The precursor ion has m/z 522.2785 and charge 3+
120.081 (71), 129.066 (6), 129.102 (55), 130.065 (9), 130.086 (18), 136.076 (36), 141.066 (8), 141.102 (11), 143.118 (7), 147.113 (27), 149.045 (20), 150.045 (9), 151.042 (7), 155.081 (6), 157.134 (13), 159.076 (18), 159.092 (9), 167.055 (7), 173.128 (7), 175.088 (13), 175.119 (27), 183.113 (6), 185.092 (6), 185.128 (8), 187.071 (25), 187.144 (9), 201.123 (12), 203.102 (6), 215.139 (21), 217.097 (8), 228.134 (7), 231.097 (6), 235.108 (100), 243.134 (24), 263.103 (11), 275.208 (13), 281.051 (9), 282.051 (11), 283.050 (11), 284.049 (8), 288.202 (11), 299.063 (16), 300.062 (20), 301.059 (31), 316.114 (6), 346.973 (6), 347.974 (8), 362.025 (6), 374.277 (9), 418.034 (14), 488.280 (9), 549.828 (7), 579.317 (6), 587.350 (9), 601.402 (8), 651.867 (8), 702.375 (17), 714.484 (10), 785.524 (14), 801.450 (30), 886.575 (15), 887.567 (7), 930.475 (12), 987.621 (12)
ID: DFGEETTALNIVKK (99%)
Calculated monoisotopic mass: 1563.8144 Da
Precursor error: -0.5 ppm
Bonds covered: 9 of 13
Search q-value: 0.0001
Protein: Small ribosomal subunit protein eS12y (RPS12C, Q9SKZ3)
Residues: 126-139
Protein's organism: Arabidopsis thaliana
Precursor neutral mass: 1563.814 Da
Explained peaks:
120.081 71 immonium F
129.066 6 unassigned
129.102 55 y1-H2O
130.065 9 unassigned
130.086 18 y1-NH3
136.076 36 unassigned
141.066 8 unassigned
141.102 11 unassigned
143.118 7 unassigned
147.113 27 y1
149.045 20 unassigned
150.045 9 unassigned
151.042 7 unassigned
155.081 6 unassigned
157.134 13 unassigned
159.076 18 unassigned
159.092 9 unassigned
167.055 7 unassigned
173.128 7 unassigned
175.088 13 unassigned
175.119 27 unassigned
183.113 6 unassigned
185.092 6 unassigned
185.128 8 unassigned
187.071 25 unassigned
187.144 9 unassigned
201.123 12 unassigned
203.102 6 unassigned
215.139 21 unassigned
217.097 8 unassigned
228.134 7 unassigned
231.097 6 unassigned
235.108 100 a2
243.134 24 unassigned
263.103 11 b2
275.208 13 y2
281.051 9 unassigned
282.051 11 unassigned
283.050 11 unassigned
284.049 8 unassigned
288.202 11 unassigned
299.063 16 unassigned
300.062 20 unassigned
301.059 31 unassigned
316.114 6 internal GEE
346.973 6 unassigned
347.974 8 unassigned
362.025 6 unassigned
374.277 9 y3
418.034 14 unassigned
488.280 9 unassigned
549.828 7 y10-H2O²⁺
579.317 6 unassigned
587.350 9 unassigned
601.402 8 y5
651.867 8 y12²⁺
702.375 17 unassigned
714.484 10 y6
785.524 14 y7
801.450 30 unassigned
886.575 15 y8
887.567 7 unassigned
930.475 12 unassigned
987.621 12 y9
Looks chimeric with: LEVDVAELR [z=2] - y1 175.119, b2 243.134, y2 288.202, y4 488.280, y5 587.350, y6 702.375, y7 801.450

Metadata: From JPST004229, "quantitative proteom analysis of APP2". Taxon: Arabidopsis thaliana. The proteins were cleaved with trypsin. Acquisition: HCD on Orbitrap Exploris 480.